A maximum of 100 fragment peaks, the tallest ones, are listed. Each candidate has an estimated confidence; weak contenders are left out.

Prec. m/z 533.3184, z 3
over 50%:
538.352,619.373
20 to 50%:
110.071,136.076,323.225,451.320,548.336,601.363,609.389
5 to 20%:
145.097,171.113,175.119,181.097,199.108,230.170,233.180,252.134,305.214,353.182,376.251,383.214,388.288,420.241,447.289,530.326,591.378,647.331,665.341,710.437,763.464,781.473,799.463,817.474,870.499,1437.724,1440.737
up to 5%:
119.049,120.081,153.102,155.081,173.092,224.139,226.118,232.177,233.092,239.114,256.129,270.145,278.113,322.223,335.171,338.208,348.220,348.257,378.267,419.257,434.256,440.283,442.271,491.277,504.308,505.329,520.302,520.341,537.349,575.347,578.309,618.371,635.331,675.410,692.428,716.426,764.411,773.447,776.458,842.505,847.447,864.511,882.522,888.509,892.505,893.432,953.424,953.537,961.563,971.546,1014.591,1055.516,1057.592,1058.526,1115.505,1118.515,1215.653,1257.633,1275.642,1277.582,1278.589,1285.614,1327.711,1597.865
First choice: [TMTpro]-AATAPTATASK[TMTpro] [99%]
PTMs: a TMTpro tag on the N-terminus and a TMTpro tag on K11 | Monoisotopic mass: 1596.9332 Da | Precursor mass error: +0.1 ppm | Matched intensity: 60% | Bond coverage: 10 of 10 | Organism: Rattus norvegicus | Measured neutral mass: 1596.933 Da | Stretches of unproven order: none
Fragment matches: internal-AT-CO at 145.097 | internal-AT-H2O at 155.081 | internal-PT-CO at 171.113 | internal-AT at 173.092 | internal-PT-H2O at 181.097 | internal-PT at 199.108 | internal-TAP-H2O at 252.134 | internal-TAP at 270.145 | tag ion at 305.214 | a1 at 348.257 | b1 at 376.251 | b2 at 447.289 | y1 at 451.320 | a3 at 520.341 | b3-H2O at 530.326 | y2 at 538.352 | b3 at 548.336 | y3-H2O at 591.378 | b4-H2O at 601.363 | y3 at 609.389 | b4 at 619.373 | y4-H2O at 692.428 | y4 at 710.437 | b5 at 716.426 | y5-H2O at 763.464 | y5 at 781.473 | b6-H2O at 799.463 | b6 at 817.474 | y6-H2O at 864.511 | b7-H2O at 870.499 | y6 at 882.522 | b7 at 888.509 | y7-H2O at 961.563 | b8-H2O at 971.546

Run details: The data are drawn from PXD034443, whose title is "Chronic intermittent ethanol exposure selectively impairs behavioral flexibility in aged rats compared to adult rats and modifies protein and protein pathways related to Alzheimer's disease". The sample was prepared from Rattus norvegicus. Experimental condition: material: hippocampus; time: aged (70 weeks old at start); tmt mix: ethanol gavage and water gavage rats; fraction: 17. Digestion of the proteins employed trypsin. Mass spectrometer used: Q Exactive HF.